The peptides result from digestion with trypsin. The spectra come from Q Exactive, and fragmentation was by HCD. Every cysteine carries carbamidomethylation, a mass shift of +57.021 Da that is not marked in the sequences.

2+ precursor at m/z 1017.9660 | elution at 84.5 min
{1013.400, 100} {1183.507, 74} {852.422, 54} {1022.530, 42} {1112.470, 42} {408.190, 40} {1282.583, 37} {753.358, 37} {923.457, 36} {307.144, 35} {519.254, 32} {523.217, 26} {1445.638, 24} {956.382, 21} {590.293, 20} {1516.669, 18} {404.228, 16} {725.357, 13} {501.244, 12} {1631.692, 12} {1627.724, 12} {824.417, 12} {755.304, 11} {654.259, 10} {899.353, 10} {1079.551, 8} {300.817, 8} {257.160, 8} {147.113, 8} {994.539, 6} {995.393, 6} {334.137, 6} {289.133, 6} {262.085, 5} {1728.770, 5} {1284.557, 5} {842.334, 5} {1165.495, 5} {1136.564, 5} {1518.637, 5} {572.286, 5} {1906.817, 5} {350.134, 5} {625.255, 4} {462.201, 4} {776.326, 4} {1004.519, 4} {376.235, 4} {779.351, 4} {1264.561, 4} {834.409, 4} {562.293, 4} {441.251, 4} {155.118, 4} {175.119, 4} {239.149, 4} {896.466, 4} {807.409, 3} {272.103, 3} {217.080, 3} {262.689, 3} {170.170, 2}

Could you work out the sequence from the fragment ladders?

Precursor m/z = 1017.9660, charge = 2+, neutral mass = 2033.917 Da.

For the y series, read from the C-terminus and start from water plus a proton (19.018):
y1 147.113: +128.095 = K
y2 307.144: +160.031 = C(+57.02)
y3 408.190: +101.046 = T
y4 523.217: +115.027 = D
y5 654.259: +131.042 = M
y6 755.304: +101.045 = T
y7 842.334: +87.030 = S
y8 899.353: +57.019 = G
y9 956.382: +57.029 = G
y10 1013.400: +57.018 = G
y11 1112.470: +99.070 = V
y12 1183.507: +71.037 = A
y13 1282.583: +99.076 = V
y14 1445.638: +163.055 = Y
y15 1516.669: +71.031 = A
y16 1631.692: +115.023 = D
y ion 1906.817: +275.125 = a gap that may be F + Q, or K + M(+15.99) (this step gives no order)
Spacing between the final y ion and MH+: 128.11 = K

Start at 1.007 (a proton) and follow the b series from the N-terminus:
b ion 257.160: +256.153 = a gap that may be K + Q (this step gives no order)
b ion 404.228: +147.068 = F
b ion 519.254: +115.026 = D
b ion 590.293: +71.039 = A
b ion 753.358: +163.065 = Y
b ion 852.422: +99.064 = V
b ion 923.457: +71.035 = A
b ion 1022.530: +99.073 = V
b ion 1079.551: +57.021 = G
b ion 1136.564: +57.013 = G
b ion 1627.724: +491.160 = a stretch that the mass alone does not identify
b ion 1728.770: +101.046 = T
From the last b ion up to MH+ less water: 288.14 = a gap that may be C(+57.02) + K (this step gives no order)

Between the cleavages of b 257.160 and y 1906.817, by the precursor mass: 128.05 = a gap that may be Q, or A + G (this step gives no order)

Together the steps give K[gap 128.05]FDAYVAVGGGSTMDTCK, with each open stretch written as its mass.

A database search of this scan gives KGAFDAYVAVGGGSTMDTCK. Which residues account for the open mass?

128.05 Da is GA, whose residues add up to 128.059.
Calculated mass 2033.919 Da; observed 2033.917 Da.

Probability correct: 0.99
Identified fragments: 147.113: y1; 217.080: internal DT; 239.149: b3-H2O; 257.160: b3; 262.085: internal TC; 289.133: y2-H2O; 307.144: y2; 334.137: internal AFD; 350.134: internal DAY; 376.235: a4; 404.228: b4; 408.190: y3; 501.244: b5-H2O; 519.254: b5; 523.217: y4; 562.293: a6; 572.286: b6-H2O; 590.293: b6; 654.259: y5; 725.357: a7; 753.358: b7; 755.304: y6; 834.409: b8-H2O; 842.334: y7; 852.422: b8; 899.353: y8; 923.457: b9; 956.382: y9; 994.539: a10; 995.393: y10-H2O; 1004.519: b10-H2O; 1013.400: y10; 1022.530: b10; 1079.551: b11; 1112.470: y11; 1136.564: b12; 1165.495: y12-H2O; 1183.507: y12; 1264.561: y13-H2O; 1282.583: y13; 1445.638: y14; 1516.669: y15; 1627.724: b17; 1631.692: y16; 1728.770: b18; 1906.817: y19